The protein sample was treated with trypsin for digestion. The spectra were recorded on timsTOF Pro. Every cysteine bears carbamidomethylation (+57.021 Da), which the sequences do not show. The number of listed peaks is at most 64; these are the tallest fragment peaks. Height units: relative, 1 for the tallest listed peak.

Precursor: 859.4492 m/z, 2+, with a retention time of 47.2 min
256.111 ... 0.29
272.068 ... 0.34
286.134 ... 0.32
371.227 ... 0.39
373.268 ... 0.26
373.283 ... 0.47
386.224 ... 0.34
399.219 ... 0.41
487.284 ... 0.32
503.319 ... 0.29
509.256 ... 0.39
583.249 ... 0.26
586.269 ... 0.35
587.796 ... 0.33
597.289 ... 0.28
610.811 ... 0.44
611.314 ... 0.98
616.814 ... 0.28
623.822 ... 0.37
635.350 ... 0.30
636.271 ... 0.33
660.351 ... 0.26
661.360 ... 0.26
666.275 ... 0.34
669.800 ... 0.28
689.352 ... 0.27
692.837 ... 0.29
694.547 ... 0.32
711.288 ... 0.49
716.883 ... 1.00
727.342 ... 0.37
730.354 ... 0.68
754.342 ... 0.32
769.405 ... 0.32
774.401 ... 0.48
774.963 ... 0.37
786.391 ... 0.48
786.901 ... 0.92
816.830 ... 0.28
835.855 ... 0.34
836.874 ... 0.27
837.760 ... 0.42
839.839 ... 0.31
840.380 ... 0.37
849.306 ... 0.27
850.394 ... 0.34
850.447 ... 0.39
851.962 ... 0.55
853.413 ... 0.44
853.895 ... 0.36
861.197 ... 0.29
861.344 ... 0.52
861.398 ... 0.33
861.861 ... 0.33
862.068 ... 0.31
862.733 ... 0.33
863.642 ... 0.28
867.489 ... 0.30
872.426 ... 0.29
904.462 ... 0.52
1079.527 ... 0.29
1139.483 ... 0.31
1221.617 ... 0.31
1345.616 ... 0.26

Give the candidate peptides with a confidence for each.
1) GIDLVHDTVEHELIK [0.99]

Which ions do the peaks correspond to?
716.883: y12++, 774.401: y13++, 786.391: b14++, 373.283: y3, 610.811: y10++, 399.219: b4, 850.447: precursor-H2O++, 371.227: a4, 286.134: b3, 867.489: y7, 635.350: b6, 1079.527: b10, 660.351: y11++, 1345.616: b12